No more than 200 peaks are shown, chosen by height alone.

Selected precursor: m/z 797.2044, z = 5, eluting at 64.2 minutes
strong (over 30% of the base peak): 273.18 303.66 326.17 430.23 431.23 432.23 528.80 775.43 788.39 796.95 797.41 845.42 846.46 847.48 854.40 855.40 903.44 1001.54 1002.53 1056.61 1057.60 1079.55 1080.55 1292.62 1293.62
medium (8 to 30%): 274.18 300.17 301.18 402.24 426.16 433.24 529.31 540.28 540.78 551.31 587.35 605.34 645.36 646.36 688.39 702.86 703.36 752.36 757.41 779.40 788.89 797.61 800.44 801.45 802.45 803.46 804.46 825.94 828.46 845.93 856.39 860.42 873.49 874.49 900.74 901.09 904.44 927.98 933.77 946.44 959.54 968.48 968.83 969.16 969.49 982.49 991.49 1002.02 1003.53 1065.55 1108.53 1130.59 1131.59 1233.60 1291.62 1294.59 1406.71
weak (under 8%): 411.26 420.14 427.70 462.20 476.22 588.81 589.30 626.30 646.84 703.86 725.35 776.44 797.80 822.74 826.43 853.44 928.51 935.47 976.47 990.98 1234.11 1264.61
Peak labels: y9+ = 846.46 | b7+ = 854.40 | b9+ = 1079.55 | y11+ = 1056.61 | b22++ = 1292.62 | y11++ = 528.80 | b7+ isotope = 855.40 | b9+ isotope = 1080.55 | y8+ = 775.43 | y19++ = 1001.54 | internal VEP = 326.17 | b15++ = 845.42 | b9++ = 540.28 | b11++ = 645.36 | y11++ isotope = 529.31 | y4+ = 402.24 | y18++ = 927.98 | y27+++ = 968.48 | y7+ = 688.39 | y10+ = 959.54 | b12++ = 702.86 | y6+ = 587.35 | y15++ = 757.41 | b17++ isotope = 991.49 | y16++ = 825.94 | y20++ = 1065.55 | b12++ isotope = 703.36 | b17-NH3++ = 982.49 | b9++ isotope = 540.78 | y9-H2O+ = 828.46 | b14-NH3++ = 779.40 | b17++ = 990.98 | b8++ = 476.22 | y8+ isotope = 776.44 | b6+ = 725.35 | b10++ = 588.81 | b7++ = 427.70 | b5+ = 626.30
Suggested sequence: PENERVEPKPIDIGDYQFGFHDDVKPIASTGKGPTK
Conf.: firm, 99%
Calculated mass: 3980.9908 Da
Matched intensity: 44%
From protein: Fe-S cluster assembly protein SufB (sufB, A0AAX1K1K6)
Organism: Streptococcus mutans
Precursor neutral mass: 3980.986 Da

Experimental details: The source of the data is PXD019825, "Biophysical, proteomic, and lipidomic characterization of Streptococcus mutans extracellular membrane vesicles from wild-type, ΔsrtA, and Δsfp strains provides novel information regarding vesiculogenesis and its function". Sample organism: Streptococcus mutans serotype C. Digestion was done with trypsin. Note that the instrument was Q Exactive HF.